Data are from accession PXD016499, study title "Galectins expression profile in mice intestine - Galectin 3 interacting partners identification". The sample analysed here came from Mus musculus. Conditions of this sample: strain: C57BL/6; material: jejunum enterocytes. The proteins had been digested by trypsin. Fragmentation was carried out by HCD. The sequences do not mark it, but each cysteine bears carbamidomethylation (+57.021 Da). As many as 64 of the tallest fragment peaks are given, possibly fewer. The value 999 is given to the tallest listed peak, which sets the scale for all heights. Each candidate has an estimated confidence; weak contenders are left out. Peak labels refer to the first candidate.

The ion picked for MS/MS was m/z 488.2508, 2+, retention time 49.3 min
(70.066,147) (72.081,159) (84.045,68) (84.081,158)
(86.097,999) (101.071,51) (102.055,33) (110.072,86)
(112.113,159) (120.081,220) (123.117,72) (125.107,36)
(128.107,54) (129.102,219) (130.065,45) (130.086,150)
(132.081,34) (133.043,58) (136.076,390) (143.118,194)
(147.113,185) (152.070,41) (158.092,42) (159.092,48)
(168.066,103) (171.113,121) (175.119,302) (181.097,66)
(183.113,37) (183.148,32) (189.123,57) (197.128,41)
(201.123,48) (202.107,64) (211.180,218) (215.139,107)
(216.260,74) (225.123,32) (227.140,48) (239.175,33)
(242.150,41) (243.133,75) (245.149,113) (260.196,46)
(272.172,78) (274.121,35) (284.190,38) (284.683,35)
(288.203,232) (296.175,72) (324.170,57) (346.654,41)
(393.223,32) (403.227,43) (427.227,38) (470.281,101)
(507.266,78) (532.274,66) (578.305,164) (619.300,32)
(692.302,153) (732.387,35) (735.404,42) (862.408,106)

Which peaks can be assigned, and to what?
mz,ion
175.12,y1
288.20,y2
403.23,y3
532.27,y4
692.30,y5
346.65,y5^2+
862.41,y7
171.11,b2
158.09,y1-NH3
143.12,a2
84.05,immonium E-H2O
86.10,immonium L/I
102.06,immonium E
133.04,immonium C(cam)

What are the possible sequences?
1. LGLCEDLR: 99%

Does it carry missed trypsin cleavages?
Missed cleavages: none.

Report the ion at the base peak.
The annotation at m/z 86.097 is immonium L/I, which stands for the immonium ion of leucine or isoleucine.

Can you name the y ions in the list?
y1, y2, y3, y4, y5 and y7.

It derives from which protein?
Integrin beta-4 (Itgb4, A2A863), residues 625 to 632.